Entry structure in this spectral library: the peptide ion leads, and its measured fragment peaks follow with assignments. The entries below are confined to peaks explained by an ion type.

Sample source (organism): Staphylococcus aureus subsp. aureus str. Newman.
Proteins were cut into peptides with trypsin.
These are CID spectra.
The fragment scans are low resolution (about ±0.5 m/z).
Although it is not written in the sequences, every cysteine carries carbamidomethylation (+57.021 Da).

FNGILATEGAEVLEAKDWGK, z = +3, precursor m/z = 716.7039
```
262.16 (2) <b(2)>,
301.16 (4) <b(3)-H2O>,
319.15 (3) <b(3)>,
390.27 (2) <y(3)>,
404.23 (3) <a(4)>,
414.32 (3) <b(4)-H2O>,
432.31 (2) <b(4)>,
652.07 (5) <y(12)^2>,
767.12 (18) <y(14)^2>,
802.63 (35) <y(15)^2>,
849.95 (4) <y(16)-H2O^2>,
859.19 (100) <y(16)^2>,
915.76 (16) <y(17)^2>,
944.23 (40) <y(18)^2>
```
Match probability: 0.99